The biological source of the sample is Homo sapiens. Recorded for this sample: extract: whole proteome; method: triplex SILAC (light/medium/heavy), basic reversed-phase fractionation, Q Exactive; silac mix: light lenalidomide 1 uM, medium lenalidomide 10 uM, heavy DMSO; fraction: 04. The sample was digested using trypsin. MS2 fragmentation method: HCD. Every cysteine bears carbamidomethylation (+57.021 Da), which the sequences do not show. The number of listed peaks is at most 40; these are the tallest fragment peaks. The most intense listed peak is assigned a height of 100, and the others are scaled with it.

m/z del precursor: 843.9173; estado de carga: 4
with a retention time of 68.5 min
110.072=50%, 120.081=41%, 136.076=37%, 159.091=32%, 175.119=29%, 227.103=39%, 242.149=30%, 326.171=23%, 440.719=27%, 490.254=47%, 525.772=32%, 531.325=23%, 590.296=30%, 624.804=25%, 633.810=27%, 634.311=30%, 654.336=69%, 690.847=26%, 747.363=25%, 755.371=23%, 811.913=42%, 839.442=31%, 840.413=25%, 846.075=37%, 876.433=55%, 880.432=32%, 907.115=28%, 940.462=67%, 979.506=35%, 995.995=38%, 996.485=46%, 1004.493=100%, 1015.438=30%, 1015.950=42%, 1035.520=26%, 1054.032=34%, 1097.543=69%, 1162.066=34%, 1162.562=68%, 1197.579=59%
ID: HKGSPFPEVAESVQQELESYRAQEDEVKR (near certain)
Bonds covered: 14 of 28 | Protein match: Sec1 family domain-containing protein 1 (SCFD1, Q8WVM8) | Taxon: Homo sapiens | Neutral mass: 3371.640 Da
Annotated peaks:
110.072=50% "H immonium", 120.081=41% "F immonium", 136.076=37% "Y immonium", 159.091=32% "none", 175.119=29% "y1+", 227.103=39% "int PE", 242.149=30% "none", 326.171=23% "int PEV", 440.719=27% "b8++", 490.254=47% "b9++", 525.772=32% "b10++", 531.325=23% "y4+", 590.296=30% "b11++", 624.804=25% "b12-H2O++", 633.810=27% "b12++", 634.311=30% "b12++ iso1", 654.336=69% "b6+", 690.847=26% "y11++", 747.363=25% "none", 755.371=23% "y12++", 811.913=42% "y13++", 839.442=31% "none", 840.413=25% "none", 846.075=37% "none", 876.433=55% "y14++", 880.432=32% "b8+", 907.115=28% "y23+++", 940.462=67% "y15++", 979.506=35% "b9+", 995.995=38% "none", 996.485=46% "none", 1004.493=100% "y16++", 1015.438=30% "none", 1015.950=42% "none", 1035.520=26% "none", 1054.032=34% "y17++", 1097.543=69% "y18++", 1162.066=34% "y19++", 1162.562=68% "b11-NH3+", 1197.579=59% "y20++"